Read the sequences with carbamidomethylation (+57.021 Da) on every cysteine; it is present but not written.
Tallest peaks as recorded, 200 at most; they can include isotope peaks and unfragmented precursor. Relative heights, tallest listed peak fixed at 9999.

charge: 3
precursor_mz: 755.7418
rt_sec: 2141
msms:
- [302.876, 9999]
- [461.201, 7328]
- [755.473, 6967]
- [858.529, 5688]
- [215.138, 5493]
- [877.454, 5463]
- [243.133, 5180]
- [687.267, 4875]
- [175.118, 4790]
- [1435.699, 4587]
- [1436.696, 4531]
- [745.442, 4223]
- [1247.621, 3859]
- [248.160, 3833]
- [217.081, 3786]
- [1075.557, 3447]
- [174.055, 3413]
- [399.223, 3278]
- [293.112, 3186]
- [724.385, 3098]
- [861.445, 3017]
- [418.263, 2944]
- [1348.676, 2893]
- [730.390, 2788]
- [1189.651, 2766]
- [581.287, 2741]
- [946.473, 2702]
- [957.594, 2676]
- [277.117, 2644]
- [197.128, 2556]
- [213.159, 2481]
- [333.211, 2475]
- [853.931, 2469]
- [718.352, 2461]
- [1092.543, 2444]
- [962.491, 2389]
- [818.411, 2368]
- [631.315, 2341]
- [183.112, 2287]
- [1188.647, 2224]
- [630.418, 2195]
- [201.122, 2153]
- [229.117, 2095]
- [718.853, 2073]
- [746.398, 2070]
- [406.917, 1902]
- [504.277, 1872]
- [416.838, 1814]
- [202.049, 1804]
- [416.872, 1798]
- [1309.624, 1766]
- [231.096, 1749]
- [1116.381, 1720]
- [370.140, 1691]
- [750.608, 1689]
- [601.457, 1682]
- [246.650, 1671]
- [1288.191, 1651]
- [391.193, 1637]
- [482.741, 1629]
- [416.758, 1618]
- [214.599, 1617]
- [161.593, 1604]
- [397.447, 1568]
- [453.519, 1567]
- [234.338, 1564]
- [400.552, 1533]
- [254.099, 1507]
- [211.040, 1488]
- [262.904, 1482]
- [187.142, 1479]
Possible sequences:
1. (pyro)-QVPVHSVFSQSEVIDVIAVTK | 0.99
Modified residues: cyclisation to pyroglutamate on the N-terminus
Molecular formula: C103H165N25O32
Monoisotopic mass: 2264.2052 Da
Precursor mass error: -0.7 ppm
Share of listed intensity explained: 26%
Cleavages seen: 11 of 20
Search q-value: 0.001
Protein match: Large ribosomal subunit protein uL3-like (Rpl3l, E9PWZ3)
Position in protein: 204-224
Taxon: Mus musculus
Peak annotations: y2 248.160, y4 418.263, y6 630.418, y7 745.442, y8 858.529, y9 957.594, b6 631.315, b7 730.390, b8 877.454, b9²⁺ 482.741, b10 1092.543, b15²⁺ 818.411, y4-NH3²⁺ 201.122, b9-H2O 946.473, b11-H2O²⁺ 581.287, a2 183.112, int DVIA 399.223

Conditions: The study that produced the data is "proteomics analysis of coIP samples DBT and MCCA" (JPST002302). The sample analysed here came from Mus musculus. Co-immunoprecipitation proteomics from mouse hearts to examine interaction partners of BCKDH complex component DBT and of MCCA in wild type versus mitolnc-deficient mice. Specific antibody pull-downs are compared with IgG control pull-downs, with three biological replicates per group, each analysed as several runs. Heart lysates in RIPA buffer immunoprecipitated with anti-DBT, anti-MCCA or IgG on protein G beads; tryptic peptides analysed label-free by nanoLC C18 on Q Exactive HF, positive ESI, data-dependent acquisition. Experimental condition: genotype: wild type; treatment: anti-MCCA antibody pull-down. The protease here was trypsin. Method used for fragmentation: HCD.